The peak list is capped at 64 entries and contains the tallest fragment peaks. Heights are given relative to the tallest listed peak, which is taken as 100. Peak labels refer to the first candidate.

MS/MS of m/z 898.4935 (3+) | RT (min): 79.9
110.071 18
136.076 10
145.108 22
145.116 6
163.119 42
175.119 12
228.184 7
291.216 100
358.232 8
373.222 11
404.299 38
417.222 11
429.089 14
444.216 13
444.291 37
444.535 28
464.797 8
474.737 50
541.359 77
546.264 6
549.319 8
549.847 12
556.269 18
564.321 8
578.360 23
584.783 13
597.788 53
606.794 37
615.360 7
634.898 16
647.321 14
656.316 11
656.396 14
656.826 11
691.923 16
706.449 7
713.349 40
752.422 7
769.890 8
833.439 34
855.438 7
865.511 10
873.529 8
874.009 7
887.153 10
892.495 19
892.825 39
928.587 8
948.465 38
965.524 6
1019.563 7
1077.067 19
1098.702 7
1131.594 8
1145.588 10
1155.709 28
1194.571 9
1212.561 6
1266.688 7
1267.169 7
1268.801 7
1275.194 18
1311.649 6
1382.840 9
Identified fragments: y(1) at 291.216, y(2) at 404.299, y(3) at 541.359, y(5) at 928.587, y(5)^2+ at 464.797, y(7)^2+ at 549.847, y(8) at 1155.709, y(8)^2+ at 578.360, y(9) at 1268.801, y(9)^2+ at 634.898, y(10) at 1382.840, y(10)^2+ at 691.923, b(2) at 358.232, b(6) at 833.439, b(6)^2+ at 417.222, b(7) at 948.465, b(7)^2+ at 474.737, b(8)^2+ at 556.269, b(9)^2+ at 606.794, b(10) at 1311.649, b(11)^2+ at 713.349, b(12)^2+ at 769.890, b(16)^2+ at 1019.563, b(17)^2+ at 1077.067, b(18)^2+ at 1145.588, b(9)-H2O at 1194.571, b(9)-H2O^2+ at 597.788, b(10)-H2O^2+ at 647.321, p-H2O^3+ at 892.495, p-NH3^3+ at 892.825, imm H at 110.071, imm Y at 136.076, tag ion at 145.108
Candidates, best first:
#1 (itraq4)-GRVNFDDYTVNLGGLK(itraq4)DHIK(itraq4), 99%
Formula: C112[13C]9H193N32[15N]3O34 | Calculated monoisotopic mass: 2692.4662 Da | Mass error: -2.8 ppm | Intensity explained: 69% | Bonds covered: 14 of 19 | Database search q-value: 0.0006 | Protein match: Glutamine--fructose-6-phosphate aminotransferase [isomerizing] 1 (GFPT1, Q06210) | Position in protein: 360-379 | Neutral mass: 2692.459 Da

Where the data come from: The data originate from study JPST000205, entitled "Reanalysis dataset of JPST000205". Sample source (organism): Homo sapiens. iTRAQ 4-plex labelled peptides from HCT116 clones, SCX fractionation, reversed-phase LC-MS/MS on LTQ Orbitrap Velos with HCD (and CID) fragmentation. Sample details: strain: HCT116; material: cells; health: colorectal cancer; itraq mix: metastatic clone (116, 117) vs non-metastatic parent clone (114, 115). Proteins were subjected to digestion with trypsin. The mass spectrometer was LTQ Orbitrap Velos.